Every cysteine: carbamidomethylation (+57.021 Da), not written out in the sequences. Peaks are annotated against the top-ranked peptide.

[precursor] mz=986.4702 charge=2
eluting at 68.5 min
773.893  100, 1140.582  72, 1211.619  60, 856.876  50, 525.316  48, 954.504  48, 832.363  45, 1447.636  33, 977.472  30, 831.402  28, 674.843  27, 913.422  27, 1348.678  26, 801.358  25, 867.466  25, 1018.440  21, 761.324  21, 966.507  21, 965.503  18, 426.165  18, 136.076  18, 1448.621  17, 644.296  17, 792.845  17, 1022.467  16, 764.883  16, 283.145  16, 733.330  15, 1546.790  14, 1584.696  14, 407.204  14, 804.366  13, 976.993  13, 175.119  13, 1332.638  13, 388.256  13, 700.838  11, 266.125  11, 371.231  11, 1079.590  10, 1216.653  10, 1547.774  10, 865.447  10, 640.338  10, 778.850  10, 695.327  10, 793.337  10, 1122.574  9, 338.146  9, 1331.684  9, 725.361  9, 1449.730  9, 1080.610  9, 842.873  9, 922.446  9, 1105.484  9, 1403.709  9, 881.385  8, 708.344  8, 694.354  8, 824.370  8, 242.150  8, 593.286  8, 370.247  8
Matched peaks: 773.893 (y14^2), 1140.582 (y10), 1211.619 (y11), 856.876 (b15^2), 525.316 (y4), 954.504 (y9), 832.363 (b7), 1447.636 (b13), 977.472 (prec-H2O^2), 831.402 (y15^2), 674.843 (y12^2), 913.422 (b16^2), 1348.678 (y12), 867.466 (y8), 1018.440 (b8), 761.324 (b6), 426.165 (b3), 136.076 (imm. Y), 792.845 (b14^2), 764.883 (y14-H2O^2), 283.145 (a2), 733.330 (a6), 1546.790 (y14), 1584.696 (b14), 407.204 (internal PTHA), 804.366 (a7), 388.256 (y3), 266.125 (internal HQ), 371.231 (y3-NH3), 640.338 (y5), 1122.574 (y10-H2O), 725.361 (y13^2), 1449.730 (y13), 1105.484 (b9), 242.150 (internal QL), 593.286 (internal PTHAW), 370.247 (y3-H2O)
Candidate sequences:
- FYDPTHAWSGGLDHQLK: very strong
Modifications: none
Molecular formula: C91H126N24O26
Monoisotopic mass: 1970.9275 Da
Bonds covered: 13 of 16
Protein match: Mitotic checkpoint protein BUB3 (BUB3, O43684)
Residues: 64-80
Species: Homo sapiens
Observed mass: 1970.926 Da
Peptide ends: one end was not made by the enzyme

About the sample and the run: Sample source (organism): Homo sapiens. Recorded for this sample: material: cells; extract: anti-Flag immunoprecipitation. Digested with trypsin. Note that the data were acquired on Q Exactive HF with HCD fragmentation.